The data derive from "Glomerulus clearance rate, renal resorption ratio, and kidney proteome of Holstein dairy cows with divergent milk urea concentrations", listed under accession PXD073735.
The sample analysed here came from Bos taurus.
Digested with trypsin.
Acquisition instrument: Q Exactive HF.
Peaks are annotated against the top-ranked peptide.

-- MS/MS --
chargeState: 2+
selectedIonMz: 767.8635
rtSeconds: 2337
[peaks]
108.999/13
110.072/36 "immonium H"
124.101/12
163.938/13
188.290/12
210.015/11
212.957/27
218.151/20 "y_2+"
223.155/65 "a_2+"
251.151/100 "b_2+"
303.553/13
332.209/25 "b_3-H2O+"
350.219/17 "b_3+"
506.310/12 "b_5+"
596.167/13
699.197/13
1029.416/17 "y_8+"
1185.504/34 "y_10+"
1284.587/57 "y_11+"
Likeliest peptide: HLVGVC(+71.04)YTEDEAK
Confidence: fairly confident
Error: -0.6 ppm
Share of listed intensity explained: 75%
From protein: Cytochrome c1, heme protein, mitochondrial (CYC1, P00125)
Location: 134-146
Organism: Bos taurus
Neutral mass: 1533.712 Da
Order not fixed by the main ion series: H1-L2, G4-V5, C6-E11, A12-K13